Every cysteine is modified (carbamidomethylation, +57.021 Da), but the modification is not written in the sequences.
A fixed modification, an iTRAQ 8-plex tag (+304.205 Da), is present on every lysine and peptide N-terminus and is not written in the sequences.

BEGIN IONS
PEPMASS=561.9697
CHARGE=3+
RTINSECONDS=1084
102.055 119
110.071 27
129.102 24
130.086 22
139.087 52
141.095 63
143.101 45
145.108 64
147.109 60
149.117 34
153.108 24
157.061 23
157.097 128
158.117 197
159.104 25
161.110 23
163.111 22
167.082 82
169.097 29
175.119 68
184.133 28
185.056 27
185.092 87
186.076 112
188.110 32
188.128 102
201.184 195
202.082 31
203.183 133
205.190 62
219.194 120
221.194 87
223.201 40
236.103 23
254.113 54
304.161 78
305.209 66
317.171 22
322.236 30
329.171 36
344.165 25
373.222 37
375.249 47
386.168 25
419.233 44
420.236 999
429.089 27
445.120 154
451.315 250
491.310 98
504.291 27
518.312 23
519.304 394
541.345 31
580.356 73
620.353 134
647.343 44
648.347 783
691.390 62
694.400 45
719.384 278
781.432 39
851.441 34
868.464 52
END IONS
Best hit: DVEAPSSNEK
Est. probability: 99%
Bonds covered: 9 of 9
Precursor neutral mass: 1682.887 Da
Order not fixed by the main ion series: none
Ion assignments: 102.055 Imm-E; 157.097 internal-PS-CO; 167.082 internal-PS-H2O; 169.097 internal-AP; 185.092 internal-PS; 202.082 internal-SN; 305.209 intact tag; 386.168 internal-PSSN; 420.236 b_1; 451.315 y_1; 491.310 a_2; 519.304 b_2; 580.356 y_2; 620.353 a_3; 648.347 b_3; 691.390 a_4; 694.400 y_3; 719.384 b_4; 781.432 y_4; 851.441 y_5-NH3; 868.464 y_5

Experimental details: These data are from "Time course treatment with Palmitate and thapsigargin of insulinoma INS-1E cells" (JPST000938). The sample was taken from Rattus rattus. Recorded for this sample: material: INS-1E insulinoma cells; strain: INS-1E. The protease here was trypsin. Fragmentation by HCD; spectra measured on LTQ Orbitrap Velos.